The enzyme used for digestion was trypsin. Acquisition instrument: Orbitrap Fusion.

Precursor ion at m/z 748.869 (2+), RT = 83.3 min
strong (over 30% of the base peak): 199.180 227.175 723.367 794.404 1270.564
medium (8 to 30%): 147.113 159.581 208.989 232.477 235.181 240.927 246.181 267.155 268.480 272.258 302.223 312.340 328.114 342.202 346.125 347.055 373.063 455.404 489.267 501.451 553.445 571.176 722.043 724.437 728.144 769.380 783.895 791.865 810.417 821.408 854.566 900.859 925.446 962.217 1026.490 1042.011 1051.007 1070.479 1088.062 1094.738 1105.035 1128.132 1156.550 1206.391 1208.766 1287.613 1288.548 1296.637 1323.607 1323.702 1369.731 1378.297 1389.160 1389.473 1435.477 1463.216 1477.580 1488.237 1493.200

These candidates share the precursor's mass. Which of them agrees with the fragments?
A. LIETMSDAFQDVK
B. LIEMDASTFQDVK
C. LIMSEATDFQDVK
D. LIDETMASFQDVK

Best fit: D
b and y ions matched: 5 for A, 5 for B, 5 for C and 10 for D.

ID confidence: confident
Peak identities: 147.113 y1; 246.181 y2; 489.267 y4; 723.367 y6; 794.404 y7; 925.446 y8; 1026.490 y9; 1270.564 y11; 227.175 b2; 342.202 b3; 199.180 a2; 328.114 internal DET-H2O; 346.125 internal DET